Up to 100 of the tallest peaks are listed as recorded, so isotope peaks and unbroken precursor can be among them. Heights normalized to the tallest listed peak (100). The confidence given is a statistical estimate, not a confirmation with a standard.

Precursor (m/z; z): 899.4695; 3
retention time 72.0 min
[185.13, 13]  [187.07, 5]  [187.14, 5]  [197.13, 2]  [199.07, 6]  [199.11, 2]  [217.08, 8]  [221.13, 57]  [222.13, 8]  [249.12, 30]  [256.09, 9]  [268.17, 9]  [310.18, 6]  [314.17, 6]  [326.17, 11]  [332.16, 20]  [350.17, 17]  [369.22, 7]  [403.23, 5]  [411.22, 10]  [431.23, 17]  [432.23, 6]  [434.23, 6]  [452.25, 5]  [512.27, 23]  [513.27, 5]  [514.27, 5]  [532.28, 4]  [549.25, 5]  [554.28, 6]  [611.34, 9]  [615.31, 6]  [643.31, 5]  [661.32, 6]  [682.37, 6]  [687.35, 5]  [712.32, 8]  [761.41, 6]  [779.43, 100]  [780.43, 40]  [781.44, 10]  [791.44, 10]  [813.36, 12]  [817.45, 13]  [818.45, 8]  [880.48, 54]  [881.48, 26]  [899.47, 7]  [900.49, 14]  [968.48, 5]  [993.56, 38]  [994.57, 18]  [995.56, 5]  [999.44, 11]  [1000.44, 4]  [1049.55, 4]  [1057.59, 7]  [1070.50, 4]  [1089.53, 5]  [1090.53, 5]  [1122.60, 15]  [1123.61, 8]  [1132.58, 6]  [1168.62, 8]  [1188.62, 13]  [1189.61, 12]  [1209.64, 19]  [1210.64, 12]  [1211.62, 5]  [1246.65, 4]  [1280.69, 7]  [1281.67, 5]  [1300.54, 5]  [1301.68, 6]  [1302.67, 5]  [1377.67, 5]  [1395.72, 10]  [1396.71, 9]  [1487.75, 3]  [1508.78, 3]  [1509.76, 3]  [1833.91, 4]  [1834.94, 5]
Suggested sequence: TFTVTEK[+56.0262]PEVIDASELTPAVTTYK [very likely, 90%]
Modified residues: propionylation on K7; Chemical formula: C122H194N26O42; Cleavages seen: 16 of 23; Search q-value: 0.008; Protein match: Immunoglobulin G-binding protein G (spg, P06654); Residues: 277-300; Taxon: Streptococcus sp.
Annotation: 310.18 -> y2; 411.22 -> y3; 512.27 -> y4; 611.34 -> y5; 682.37 -> y6; 779.43 -> y7; 880.48 -> y8; 993.56 -> y9; 1122.60 -> y10; 1209.64 -> y11; 1280.69 -> y12; 1395.72 -> y13; 1508.78 -> y14; 249.12 -> b2; 350.17 -> b3; 1089.53 -> b9; 1188.62 -> b10; 1487.75 -> b13; 761.41 -> y7-18; 332.16 -> b3-18; 431.23 -> b4-18; 532.28 -> b5-18; 661.32 -> b6-18; 221.13 -> a2; 899.47 -> prec(3+); 187.07 -> int. DA; 199.07 -> int. SE-18; 199.11 -> int. TP; 217.08 -> int. SE; 268.17 -> int. PAV; 314.17 -> int. EK[+56.0262]; 326.17 -> int. PEV; 369.22 -> int. TPAV; 554.28 -> int. PEVID; 222.13 -> a2 13C; 432.23 -> b4-18 13C; 513.27 -> y4 13C; 780.43 -> y7 13C; 781.44 -> y7 13C2; 881.48 -> y8 13C; 994.57 -> y9 13C; 1123.61 -> y10 13C; 1210.64 -> y11 13C; 1396.71 -> y13 13C

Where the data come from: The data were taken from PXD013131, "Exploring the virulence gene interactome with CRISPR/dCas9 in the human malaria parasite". Derived from Plasmodium falciparum 3D7. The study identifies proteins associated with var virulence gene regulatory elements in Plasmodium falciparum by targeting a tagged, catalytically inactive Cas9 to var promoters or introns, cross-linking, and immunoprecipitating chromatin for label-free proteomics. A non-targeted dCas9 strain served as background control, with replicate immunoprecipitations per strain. Experimental condition: strain: 3D7. Proteins were subjected to digestion with trypsin. Fragment spectra were generated by HCD and measured on Q Exactive HF-X.